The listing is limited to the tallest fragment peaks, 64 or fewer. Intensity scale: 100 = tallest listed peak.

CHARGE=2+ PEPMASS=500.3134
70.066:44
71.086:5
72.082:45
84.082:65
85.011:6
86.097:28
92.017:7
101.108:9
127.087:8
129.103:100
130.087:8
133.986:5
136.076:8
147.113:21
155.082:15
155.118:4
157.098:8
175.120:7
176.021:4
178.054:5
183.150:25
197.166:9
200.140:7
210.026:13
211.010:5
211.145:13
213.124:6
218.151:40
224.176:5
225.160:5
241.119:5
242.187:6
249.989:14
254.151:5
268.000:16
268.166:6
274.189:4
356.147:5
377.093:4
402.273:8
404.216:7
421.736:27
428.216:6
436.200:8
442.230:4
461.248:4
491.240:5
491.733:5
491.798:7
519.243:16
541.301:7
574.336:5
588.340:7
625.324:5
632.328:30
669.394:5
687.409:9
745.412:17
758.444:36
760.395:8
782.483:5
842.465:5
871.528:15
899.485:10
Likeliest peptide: KLAVADAIAK
Match confidence: 99%
Elemental formula: C45H82N12O13
Mass error: -0.2 ppm
Bonds covered: 8 of 9
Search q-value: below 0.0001
Observed mass: 998.612 Da
Assignments: 147.11 y1 +K, 218.15 y2 +A, 402.27 y4 +AI, 588.34 y6 +AD, 687.41 y7 +V, 758.44 y8 +A, 871.53 y9 +L, 242.19 b2 +KL, 669.39 b7, 782.48 b8 +I, 129.10 y1-H2O, 130.09 y1-NH3, 200.14 y2-H2O, 224.18 b2-H2O, 225.16 b2-NH3, 101.11 a1, 491.80 precursor-NH3++, 72.08 imm(V), 84.08 imm(K-NH3), 86.10 imm(L/I)
Looks chimeric with: VGPLLDADAK, charge 2, m/z 499.78; its peaks: 157.10 b2, 254.15 b3, 404.22 y4, 519.24 y5, 632.33 y6, 745.41 y7, 842.47 y8, 899.49 y9

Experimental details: enzyme=trypsin. MS used: Q Exactive.